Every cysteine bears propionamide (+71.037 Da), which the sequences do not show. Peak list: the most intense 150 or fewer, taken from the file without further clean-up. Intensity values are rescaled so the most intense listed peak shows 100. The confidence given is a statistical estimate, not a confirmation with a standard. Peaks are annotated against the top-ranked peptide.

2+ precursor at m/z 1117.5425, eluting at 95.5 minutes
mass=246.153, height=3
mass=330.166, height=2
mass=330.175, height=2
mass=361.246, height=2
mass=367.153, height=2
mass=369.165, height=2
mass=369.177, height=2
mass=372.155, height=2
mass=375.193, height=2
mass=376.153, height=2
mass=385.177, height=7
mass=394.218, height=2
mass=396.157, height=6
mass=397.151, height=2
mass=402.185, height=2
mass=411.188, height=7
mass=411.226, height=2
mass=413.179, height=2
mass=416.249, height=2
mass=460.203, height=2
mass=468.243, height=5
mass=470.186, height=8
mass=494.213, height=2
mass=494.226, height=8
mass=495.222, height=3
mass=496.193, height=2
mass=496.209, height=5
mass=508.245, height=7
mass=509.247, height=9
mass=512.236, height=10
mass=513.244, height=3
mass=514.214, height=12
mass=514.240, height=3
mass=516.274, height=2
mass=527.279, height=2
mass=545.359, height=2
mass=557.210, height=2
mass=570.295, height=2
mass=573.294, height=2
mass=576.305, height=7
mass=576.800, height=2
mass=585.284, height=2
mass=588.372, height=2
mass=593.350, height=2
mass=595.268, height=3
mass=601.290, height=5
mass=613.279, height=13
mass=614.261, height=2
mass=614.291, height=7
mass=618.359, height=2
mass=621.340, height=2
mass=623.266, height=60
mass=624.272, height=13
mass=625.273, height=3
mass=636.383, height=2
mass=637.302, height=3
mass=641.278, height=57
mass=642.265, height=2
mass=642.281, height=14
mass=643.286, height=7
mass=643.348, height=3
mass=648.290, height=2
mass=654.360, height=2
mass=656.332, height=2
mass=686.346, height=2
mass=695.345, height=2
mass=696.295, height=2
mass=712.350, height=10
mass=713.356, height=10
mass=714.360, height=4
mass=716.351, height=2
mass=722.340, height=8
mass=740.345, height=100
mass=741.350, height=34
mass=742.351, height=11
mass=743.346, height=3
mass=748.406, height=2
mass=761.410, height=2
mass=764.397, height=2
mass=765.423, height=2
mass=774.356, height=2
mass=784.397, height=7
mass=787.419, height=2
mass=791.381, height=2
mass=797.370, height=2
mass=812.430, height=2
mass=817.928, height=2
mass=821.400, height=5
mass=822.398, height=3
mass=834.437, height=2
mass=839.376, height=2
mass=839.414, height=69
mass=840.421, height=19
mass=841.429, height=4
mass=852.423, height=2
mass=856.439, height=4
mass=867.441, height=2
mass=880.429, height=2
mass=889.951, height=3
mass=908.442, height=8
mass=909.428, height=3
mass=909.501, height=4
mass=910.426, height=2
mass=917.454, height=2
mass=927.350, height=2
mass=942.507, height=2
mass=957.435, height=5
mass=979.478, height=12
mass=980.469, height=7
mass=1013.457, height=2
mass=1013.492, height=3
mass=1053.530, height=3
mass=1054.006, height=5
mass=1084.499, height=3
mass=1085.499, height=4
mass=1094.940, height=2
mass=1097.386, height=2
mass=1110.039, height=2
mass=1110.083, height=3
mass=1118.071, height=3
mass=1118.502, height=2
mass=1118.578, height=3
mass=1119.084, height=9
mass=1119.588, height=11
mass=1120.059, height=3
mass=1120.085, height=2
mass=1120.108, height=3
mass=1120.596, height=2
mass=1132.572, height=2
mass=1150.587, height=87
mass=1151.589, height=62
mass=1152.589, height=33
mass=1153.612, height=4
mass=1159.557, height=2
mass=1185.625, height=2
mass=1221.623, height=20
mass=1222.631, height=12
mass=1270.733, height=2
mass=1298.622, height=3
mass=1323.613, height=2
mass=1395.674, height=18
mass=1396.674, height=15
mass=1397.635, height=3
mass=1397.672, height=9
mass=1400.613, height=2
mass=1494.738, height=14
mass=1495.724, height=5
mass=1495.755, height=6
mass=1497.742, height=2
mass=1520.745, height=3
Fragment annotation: y2 +AR 246.15, y4 +DF 508.25, y5 +I 621.34, y6 +Y 784.40, y9 +PTA 1053.53, y10 +P 1150.59, y11 +A 1221.62, y12 +C 1395.67, y13 +V 1494.74, y19²⁺ 1054.01, b4 411.19, b5 +T 512.24, b6 +E 641.28, b7 +V 740.35, b8 +V 839.41, b9 +C 1013.46, b10 +A 1084.50, y10-H2O 1132.57, b5-H2O 494.23, b6-H2O 623.27, b7-H2O 722.34, b8-H2O 821.40, a6 613.28, a7 712.35, int. TEV 330.17, int. PADTE 514.21, int. PPTAYI 643.35, b5 M+1 513.24, b6-H2O M+1 624.27, b6-H2O M+2 625.27, b6 M+1 642.28, b6 M+2 643.29, b7 M+1 741.35, b7 M+2 742.35, b8-H2O M+1 822.40, b8 M+1 840.42, b8 M+2 841.43, y10 M+1 1151.59, y10 M+2 1152.59, y11 M+1 1222.63, y12 M+1 1396.67, y12 M+2 1397.67
Match: [Formyl]-VPADTEVVCAPPTAYIDFAR
Confidence in the match: strong
Runners-up: nothing close
Mods: formylation on the N-terminus; Theoretical neutral mass: 2233.0725 Da; Mass error: -0.9 ppm; Intensity explained: 70%; Cleavages seen: 13 of 19; Source protein: Triosephosphate isomerase (TPI1, P60174); Protein positions: 34-53; Organism: Homo sapiens; Measured neutral mass: 2233.070 Da; Stretches of unproven order: P2-D4, P12-A14, D17-F18, A19-R20

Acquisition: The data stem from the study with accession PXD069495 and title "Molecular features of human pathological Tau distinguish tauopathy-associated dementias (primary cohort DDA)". Species sampled: Homo sapiens. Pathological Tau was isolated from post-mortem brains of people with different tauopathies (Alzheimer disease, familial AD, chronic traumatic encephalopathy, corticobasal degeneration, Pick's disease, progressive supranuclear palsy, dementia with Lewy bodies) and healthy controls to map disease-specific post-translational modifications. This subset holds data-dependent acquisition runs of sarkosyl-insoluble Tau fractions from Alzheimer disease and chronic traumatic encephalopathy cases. The sample: material: cerebral cortex; clinical group: chronic traumatic encephalopathy; extract: sarkosyl-insoluble fraction. Proteins were proteolysed with trypsin. The instrument used was timsTOF Pro.